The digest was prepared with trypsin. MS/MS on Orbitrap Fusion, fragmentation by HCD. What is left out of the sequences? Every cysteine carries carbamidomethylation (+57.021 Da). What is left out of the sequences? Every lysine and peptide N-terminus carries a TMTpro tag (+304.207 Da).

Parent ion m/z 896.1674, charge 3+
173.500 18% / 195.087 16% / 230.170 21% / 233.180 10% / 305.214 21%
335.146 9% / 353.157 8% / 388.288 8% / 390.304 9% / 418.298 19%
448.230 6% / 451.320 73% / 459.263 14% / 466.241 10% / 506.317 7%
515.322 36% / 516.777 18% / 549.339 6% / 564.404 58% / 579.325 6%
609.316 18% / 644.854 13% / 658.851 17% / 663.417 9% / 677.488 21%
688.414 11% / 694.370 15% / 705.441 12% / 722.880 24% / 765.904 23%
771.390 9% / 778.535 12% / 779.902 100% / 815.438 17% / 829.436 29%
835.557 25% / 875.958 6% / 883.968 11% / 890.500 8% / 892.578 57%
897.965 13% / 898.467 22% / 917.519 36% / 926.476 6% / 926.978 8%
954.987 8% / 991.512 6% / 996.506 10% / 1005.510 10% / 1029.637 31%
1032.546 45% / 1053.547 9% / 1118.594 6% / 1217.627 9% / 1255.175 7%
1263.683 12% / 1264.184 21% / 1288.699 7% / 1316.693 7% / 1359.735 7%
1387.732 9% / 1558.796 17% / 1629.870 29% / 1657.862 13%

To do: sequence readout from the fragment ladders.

A precursor at m/z 896.1674 with charge 3+ means a neutral mass of 2685.480 Da.

The y series is read from the C-terminus and starts from water plus a proton (19.018):
y1 451.320: +432.302 = K(+304.21)
y2 564.404: +113.084 = L/I
y3 677.488: +113.084 = L/I
y4 778.535: +101.047 = T
y5 835.557: +57.022 = G
y6 892.578: +57.021 = G
y7 1029.637: +137.059 = H
MH+ exceeds the last y ion by 1656.85, corresponding to a gap, not read here

b ions read from the N-terminal end; the starting point is a proton (1.007):
b1 418.298: +417.291 = L/I with the terminal +304.21
b2 549.339: +131.041 = M
b3 705.441: +156.102 = R
b5 917.519: +212.078 = perhaps D + P (order unknown)
b6 1032.546: +115.027 = D
b8 1217.627: +185.081 = perhaps A + N, or G + Q (order unknown)
b9 1316.693: +99.066 = V
b10 1387.732: +71.039 = A
b12 1558.796: +171.064 = perhaps G + N (order unknown)
b13 1657.862: +99.066 = V

Combined: LMR{212.078}D{185.081}VA{171.064}VHGGTLLK. These steps give only the mass of each gap. Leu and Ile weigh the same, so both are written L.

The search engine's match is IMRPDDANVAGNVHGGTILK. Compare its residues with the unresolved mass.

Gap 212.078 -> PD (212.080)
Gap 185.081 -> AN (185.080)
Gap 171.064 -> GN (171.064)
Total: 2685.488 Da calculated, 2685.480 Da from the precursor.

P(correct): 99%
Assignments: 451.32 is y1 +K; 564.40 is y2 +L; 677.49 is y3 +I; 778.54 is y4 +T; 835.56 is y5 +G; 892.58 is y6 +G; 1029.64 is y7 +H; 515.32 is y7^2+; 418.30 is b1 +I; 549.34 is b2 +M; 705.44 is b3 +R; 917.52 is b5 +PD; 459.26 is b5^2+; 1032.55 is b6 +D; 516.78 is b6^2+; 1217.63 is b8 +AN; 609.32 is b8^2+; 1316.69 is b9 +V; 658.85 is b9^2+; 1387.73 is b10 +A; 694.37 is b10^2+; 722.88 is b11^2+ +G; 1558.80 is b12 +N; 779.90 is b12^2+; 1657.86 is b13 +V; 829.44 is b13^2+; 897.97 is b14^2+ +H; 926.48 is b15^2+ +G; 954.99 is b16^2+ +G; 1005.51 is b17^2+ +T; 1118.59 is b19^2+ +IL; 506.32 is y7-H2O^2+; 688.41 is b3-NH3; 771.39 is b12-NH3^2+; 996.51 is b17-H2O^2+; 1053.55 is b18-NH3^2+; 390.30 is a1; 1288.70 is a9; 1359.74 is a10; 1629.87 is a13; 890.50 is precursor-NH3^3+; 195.09 is int. HG; 353.16 is int. HGGT; 305.21 is cleaved tag; 898.47 is b14^2+ isotope; 926.98 is b15^2+ isotope